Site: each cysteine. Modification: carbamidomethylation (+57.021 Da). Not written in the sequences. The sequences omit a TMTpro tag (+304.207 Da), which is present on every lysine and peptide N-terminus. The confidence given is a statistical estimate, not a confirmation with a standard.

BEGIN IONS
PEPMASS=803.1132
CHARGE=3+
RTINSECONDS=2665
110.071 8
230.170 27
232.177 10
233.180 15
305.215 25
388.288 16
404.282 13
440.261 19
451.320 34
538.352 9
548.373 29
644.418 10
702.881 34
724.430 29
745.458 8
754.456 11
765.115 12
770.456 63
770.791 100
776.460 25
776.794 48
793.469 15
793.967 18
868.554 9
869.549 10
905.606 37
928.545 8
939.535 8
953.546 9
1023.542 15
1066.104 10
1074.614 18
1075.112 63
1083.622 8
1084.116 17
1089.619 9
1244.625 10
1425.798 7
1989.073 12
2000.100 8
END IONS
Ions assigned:
- 305.215: intact tag
- 404.282: b1
- 451.320: y1
- 538.352: y2
- 702.881: y9++
- 724.430: y3
- 770.456: prec-H3PO4+++
- 770.791: prec-H3PO4+++ iso1
- 793.469: b9-H3PO4++
- 793.967: b9-H3PO4++ iso1
- 905.606: b3-H3PO4
- 953.546: y11-H3PO4++
- 1023.542: y6
Putative peptide: VKS[+79.9663]PQRPSDWSK, near certain, 99%
Modifications: phosphorylation on S3 | Molecular formula: C86[13C]21H175N22[15N]6O31P | Monoisotopic mass: 2406.3242 Da | Error: -2.7 ppm | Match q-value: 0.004 | Protein: Telomere-associated protein RIF1 (RIF1, Q5UIP0) | Residues: 780-791

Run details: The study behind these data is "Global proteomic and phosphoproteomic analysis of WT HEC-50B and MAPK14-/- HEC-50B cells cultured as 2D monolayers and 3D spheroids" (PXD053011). The sample originates from Homo sapiens. Experimental condition: strain: HEC-50B; material: cells; time: 12 days culture; extract: phosphopeptides (Fe-NTA enrichment); mixed conditions: wild type and MAPK14 knockout, 2D monolayer and 3D spheroid; fraction: 1. Proteolysis: trypsin. Tandem mass spectra were obtained on Orbitrap Exploris 480 by means of HCD fragmentation.